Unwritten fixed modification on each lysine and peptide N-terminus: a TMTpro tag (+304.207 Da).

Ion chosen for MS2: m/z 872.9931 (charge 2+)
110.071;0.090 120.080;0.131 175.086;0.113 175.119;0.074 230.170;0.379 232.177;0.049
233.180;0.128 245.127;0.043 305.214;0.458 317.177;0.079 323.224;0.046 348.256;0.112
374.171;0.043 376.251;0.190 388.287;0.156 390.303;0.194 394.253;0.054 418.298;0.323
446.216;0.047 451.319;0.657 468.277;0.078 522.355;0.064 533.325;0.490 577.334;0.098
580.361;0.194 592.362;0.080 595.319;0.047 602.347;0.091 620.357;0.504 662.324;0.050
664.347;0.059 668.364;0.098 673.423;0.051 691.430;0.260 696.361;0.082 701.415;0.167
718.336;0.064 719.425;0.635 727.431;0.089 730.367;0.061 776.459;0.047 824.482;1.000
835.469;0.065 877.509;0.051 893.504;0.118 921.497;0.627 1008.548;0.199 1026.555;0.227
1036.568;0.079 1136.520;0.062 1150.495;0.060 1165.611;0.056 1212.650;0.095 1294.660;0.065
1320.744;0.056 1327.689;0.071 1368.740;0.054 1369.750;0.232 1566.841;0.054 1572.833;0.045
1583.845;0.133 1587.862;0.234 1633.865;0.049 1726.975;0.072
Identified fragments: 824.482 (y4), 451.319 (y1), 719.425 (b4), 921.497 (b5), 620.357 (b3), 533.325 (b2), 305.214 (tag ion), 418.298 (b1), 691.430 (a4), 1026.555 (y5), 1008.548 (y5-18), 390.303 (a1), 580.361 (y2), 701.415 (b4-18), 120.080 (imm(F)), 893.504 (a5), 1212.650 (y7), 602.347 (b3-18), 727.431 (y3), 592.362 (a3), 1327.689 (y8), 1294.660 (b8), 664.347 (y8^2), 1165.611 (b7), 374.171 (int(PFE)), 245.127 (int(PF))
Candidate: IDSVW(ox)PFEK (90%)
PTMs: oxidation on W5
Calculated monoisotopic mass: 1743.9693 Da
Share of listed intensity explained: 66%
Neutral mass: 1743.972 Da
Order not fixed by the main ion series: none

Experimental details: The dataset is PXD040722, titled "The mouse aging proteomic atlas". Material from Mus musculus was analysed. The sample: strain: C57BL/6J; genotype: wild type; mixed in run: ages 6, 15, 24 and 30 months. For digestion, trypsin was used. Source instrument: Orbitrap Fusion Lumos.